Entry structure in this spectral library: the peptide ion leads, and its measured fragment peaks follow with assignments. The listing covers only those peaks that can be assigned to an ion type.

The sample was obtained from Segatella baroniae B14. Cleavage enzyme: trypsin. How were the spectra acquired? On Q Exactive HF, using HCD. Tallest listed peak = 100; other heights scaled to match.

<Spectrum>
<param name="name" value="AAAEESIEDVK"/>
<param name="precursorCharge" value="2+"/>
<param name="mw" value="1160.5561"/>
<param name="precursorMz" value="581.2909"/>
<mzs>84.081 86.097 102.055 115.087 129.102 130.086 143.082 147.113 186.124 214.119 246.181 361.206 490.251 603.334 690.366 801.402 819.411 948.448 1019.493</mzs>
<intensities>68 57 18 68 100 32 95 84 71 46 32 19 28 16 41 10 49 25 30</intensities>
<assignment>"imm K-NH3" "imm L/I" "imm E" "a(2)" "y(1)-H2O" "y(1)-NH3" "b(2)" "y(1)" "a(3)" "b(3)" "y(2)" "y(3)" "y(4)" "y(5)" "y(6)" "y(7)-H2O" "y(7)" "y(8)" "y(9)"</assignment>
</Spectrum>
Certainty: 0.90

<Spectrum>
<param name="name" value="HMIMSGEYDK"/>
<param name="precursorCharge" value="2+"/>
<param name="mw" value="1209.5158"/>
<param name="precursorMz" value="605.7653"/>
<mzs>84.081 86.097 102.055 110.072 129.102 130.086 136.076 147.113 217.137 241.112 245.134 262.140 269.107 274.102 364.180 382.191 405.145 425.203 513.230 611.266 698.299 786.327 829.340 942.425 1073.464</mzs>
<intensities>33 17 5 100 34 30 18 46 6 18 5 19 68 5 25 18 5 23 6 10 21 15 25 52 30</intensities>
<assignment>"imm K-NH3" "imm L/I" "imm E" "imm H" "y(1)-H2O" "y(1)-NH3" "imm Y" "y(1)" "int(MI-CO)" "a(2)" "int(MI)" "y(2)" "b(2)" "int(SGE)" "b(3)-H2O" "b(3)" "int(MSGE)" "y(3)" "b(4)" "y(5)" "y(6)" "b(7)" "y(7)" "y(8)" "y(9)"</assignment>
</Spectrum>
Certainty: 0.99

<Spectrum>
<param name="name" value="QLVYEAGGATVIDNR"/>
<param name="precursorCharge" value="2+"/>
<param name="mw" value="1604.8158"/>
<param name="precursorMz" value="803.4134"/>
<mzs>129.066 136.075 175.119 213.159 214.155 224.139 225.123 235.144 242.149 263.138 265.117 272.134 289.161 293.112 313.223 323.207 324.190 341.218 364.149 387.160 392.181 404.188 421.169 486.271 487.256 504.281 517.272 615.313 616.335 633.324 686.353 717.387 788.425 794.409 845.446 885.445 902.467 956.485 973.504 1084.535 1102.547 1247.594 1248.594 1265.610 1299.654 1364.679</mzs>
<intensities>6 48 8 3 64 30 9 9 64 8 8 7 87 28 4 23 24 65 10 3 8 15 5 6 13 4 17 10 12 4 4 22 12 27 28 3 100 4 98 9 57 3 3 95 3 44</intensities>
<assignment>"int(AG)" "imm Y" "y(1)" "int(LV)" "a(2)" "b(2)-H2O" "b(2)-NH3" "int(VY-CO)" "b(2)" "int(VY)" "int(YE-CO)" "y(2)-NH3" "y(2)" "int(YE)" "a(3)" "b(3)-H2O" "b(3)-NH3" "b(3)" "int(YEA)" "y(3)-NH3" "int(VYE)" "y(3)" "int(YEAG)" "b(4)-H2O" "y(10)(2+)" "b(4)" "y(4)" "b(5)-H2O" "y(5)" "b(5)" "b(6)-H2O" "y(6)" "y(7)" "precursor-H2O(2+)" "y(8)" "y(9)-NH3" "y(9)" "y(10)-NH3" "y(10)" "y(11)-H2O" "y(11)" "y(12)-H2O" "y(12)-NH3" "y(12)" "b(13)-H2O" "y(13)"</assignment>
</Spectrum>
Certainty: 0.99

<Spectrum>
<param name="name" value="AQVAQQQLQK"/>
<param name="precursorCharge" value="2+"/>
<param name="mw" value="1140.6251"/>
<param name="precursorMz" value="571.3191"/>
<mzs>84.045 84.081 86.097 101.071 129.102 130.086 147.113 172.108 183.077 200.103 257.124 257.161 258.146 275.172 282.143 299.172 353.179 370.209 388.256 481.239 516.314 627.349 644.374 755.407 772.434 826.442 843.468 942.538</mzs>
<intensities>4 6 5 6 7 6 10 4 32 100 5 4 8 5 4 21 4 7 10 5 8 8 11 11 14 5 52 41</intensities>
<assignment>"imm Q-NH3" "imm K-NH3" "imm L/I" "imm Q" "y(1)-H2O" "y(1)-NH3" "y(1)" "a(2)" "b(2)-NH3" "b(2)" "int(QQ)" "y(2)-H2O" "y(2)-NH3" "y(2)" "b(3)-NH3" "b(3)" "b(4)-NH3" "b(4)" "y(3)" "b(5)-NH3" "y(4)" "y(5)-NH3" "y(5)" "y(6)-NH3" "y(6)" "y(7)-NH3" "y(7)" "y(8)"</assignment>
</Spectrum>
Certainty: 0.99

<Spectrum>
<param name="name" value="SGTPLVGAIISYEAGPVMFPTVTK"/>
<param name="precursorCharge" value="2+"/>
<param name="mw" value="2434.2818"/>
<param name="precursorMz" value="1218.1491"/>
<mzs>183.149 211.144 310.212 341.219 428.252 438.275 456.243 527.316 537.303 545.330 551.355 555.316 594.323 612.337 665.361 683.374 692.399 778.441 796.457 823.439 891.531 909.537 1019.562 1076.581 1147.622 1276.664 1439.725 1526.759 1639.844 1752.919 1823.978 1880.999</mzs>
<intensities>25 31 25 7 7 15 26 15 36 100 32 26 12 7 42 32 38 26 28 30 11 11 35 69 42 36 39 93 81 33 16 73</intensities>
<assignment>"int(PL-CO)" "int(PL)" "int(PLV)" "int(LVGA)" "a(5)" "int(PLVGA)" "b(5)" "y(5)-H2O" "b(6)-H2O" "y(5)" "int(PLVGAI)" "b(6)" "b(7)-H2O" "b(7)" "b(8)-H2O" "b(8)" "y(6)" "b(9)-H2O" "b(9)" "y(7)" "b(10)-H2O" "b(10)" "y(9)" "y(10)" "y(11)" "y(12)" "y(13)" "y(14)" "y(15)" "y(16)" "y(17)" "y(18)"</assignment>
</Spectrum>
Certainty: 0.99